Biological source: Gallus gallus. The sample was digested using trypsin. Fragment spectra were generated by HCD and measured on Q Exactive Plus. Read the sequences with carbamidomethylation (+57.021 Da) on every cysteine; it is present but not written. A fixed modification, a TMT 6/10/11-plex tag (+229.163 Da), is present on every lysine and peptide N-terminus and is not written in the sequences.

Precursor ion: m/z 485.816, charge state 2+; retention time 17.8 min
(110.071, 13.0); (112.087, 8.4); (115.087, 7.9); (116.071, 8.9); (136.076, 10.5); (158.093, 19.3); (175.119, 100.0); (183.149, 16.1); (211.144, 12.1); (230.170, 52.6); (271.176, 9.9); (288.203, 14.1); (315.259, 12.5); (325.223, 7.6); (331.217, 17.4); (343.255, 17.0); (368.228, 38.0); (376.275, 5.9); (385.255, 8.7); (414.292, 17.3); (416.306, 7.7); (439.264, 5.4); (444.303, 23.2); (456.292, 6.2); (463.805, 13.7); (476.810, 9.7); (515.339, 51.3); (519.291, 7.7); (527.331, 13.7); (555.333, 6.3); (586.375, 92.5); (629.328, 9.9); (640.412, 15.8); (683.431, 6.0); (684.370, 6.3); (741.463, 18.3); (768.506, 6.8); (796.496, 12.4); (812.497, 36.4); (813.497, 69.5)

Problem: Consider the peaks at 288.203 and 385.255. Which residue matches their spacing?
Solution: The gap is 97.052, which matches proline (P), residue mass 97.053.

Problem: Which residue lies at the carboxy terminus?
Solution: The residue is arginine (R).

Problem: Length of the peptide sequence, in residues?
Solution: 7 residues long.

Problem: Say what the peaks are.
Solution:
mz,ion
175.119,y1+
288.203,y2+
385.255,y3+
456.292,y4+
527.331,y5+
640.412,y6+
331.217,b1+
444.303,b2+
515.339,b3+
586.375,b4+
683.431,b5+
158.093,y1-NH3+
271.176,y2-NH3+
368.228,y3-NH3+
439.264,y4-NH3+
416.306,a2+
476.810,precursor-H2O++
183.149,internal PL-CO
211.144,internal PL
112.087,R-NH3 immonium
230.170,whole tag

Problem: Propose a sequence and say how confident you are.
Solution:
1. TLAAPLR 99%

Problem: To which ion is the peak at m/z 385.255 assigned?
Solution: The peak at m/z 385.255 belongs to y3+, i.e. the last 3 residues (PLR), charge 1+.

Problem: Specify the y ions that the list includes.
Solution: y1, y2, y3, y4, y5 and y6.